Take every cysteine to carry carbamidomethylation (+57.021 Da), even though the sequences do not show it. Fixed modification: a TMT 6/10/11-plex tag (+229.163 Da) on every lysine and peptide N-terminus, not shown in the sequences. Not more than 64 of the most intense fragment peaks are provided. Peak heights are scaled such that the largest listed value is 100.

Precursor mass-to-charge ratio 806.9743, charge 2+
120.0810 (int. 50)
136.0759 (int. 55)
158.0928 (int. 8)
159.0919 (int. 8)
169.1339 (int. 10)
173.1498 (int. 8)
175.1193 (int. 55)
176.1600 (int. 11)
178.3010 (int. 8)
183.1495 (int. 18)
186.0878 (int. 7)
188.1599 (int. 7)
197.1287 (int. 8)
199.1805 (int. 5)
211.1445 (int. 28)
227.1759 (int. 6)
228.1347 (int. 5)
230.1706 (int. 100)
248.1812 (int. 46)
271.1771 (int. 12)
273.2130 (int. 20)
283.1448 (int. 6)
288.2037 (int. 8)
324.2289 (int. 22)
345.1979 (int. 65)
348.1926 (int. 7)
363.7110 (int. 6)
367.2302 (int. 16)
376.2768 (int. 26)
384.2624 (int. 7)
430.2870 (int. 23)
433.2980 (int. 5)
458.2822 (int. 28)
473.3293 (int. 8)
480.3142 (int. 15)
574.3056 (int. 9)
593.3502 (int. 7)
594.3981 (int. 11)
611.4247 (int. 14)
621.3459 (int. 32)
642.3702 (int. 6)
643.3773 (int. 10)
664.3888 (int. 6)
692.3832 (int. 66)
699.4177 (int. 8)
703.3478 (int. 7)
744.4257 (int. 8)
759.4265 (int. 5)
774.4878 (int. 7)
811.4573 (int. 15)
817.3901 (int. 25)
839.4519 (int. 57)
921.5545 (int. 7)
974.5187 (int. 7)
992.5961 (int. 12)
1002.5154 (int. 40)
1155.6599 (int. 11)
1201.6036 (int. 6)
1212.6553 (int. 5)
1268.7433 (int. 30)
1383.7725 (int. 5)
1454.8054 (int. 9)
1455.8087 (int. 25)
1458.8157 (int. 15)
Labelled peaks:
mz,ion
175.1193,y1 +R
288.2037,y2 +I
611.4247,y5 +PLL
774.4878,y6 +Y
921.5545,y7 +F
992.5961,y8 +A
1155.6599,y9 +Y
1268.7433,y10 +L
345.1979,b1 +D
458.2822,b2 +L
621.3459,b3 +Y
692.3832,b4 +A
839.4519,b5 +F
1002.5154,b6 +Y
1212.6553,b8 +PL
158.0928,y1-NH3
271.1771,y2-NH3
384.2624,y3-NH3
594.3981,y5-NH3
430.2870,a2
593.3502,a3
664.3888,a4
811.4573,a5
974.5187,a6
183.1495,internal PL-CO
199.1805,internal LL-CO
211.1445,internal PL
227.1759,internal LL
324.2289,internal PLL
348.1926,internal LYA
120.0810,imm(F)
136.0759,imm(Y)
230.1706,whole tag
Best hit: DLYAFYPLLIR (99%)
PTMs: only the fixed ones
Monoisotopic mass: 1611.9228 Da
Intensity explained: 70%
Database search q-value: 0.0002
From protein: Ryanodine receptor 2 (Ryr2, E9Q401)
Protein positions: 3364-3374
Observed mass: 1611.934 Da
Order not shown by the fragments: P7-L8

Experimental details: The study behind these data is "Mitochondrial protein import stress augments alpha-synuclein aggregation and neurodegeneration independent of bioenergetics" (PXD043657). organism=Mus musculus. The sample: material: spinal cord, Triton X-100 insoluble fraction; extract: 0.5% Triton X-100 insoluble fraction. The digesting enzyme was trypsin. MS used: Orbitrap Fusion Lumos.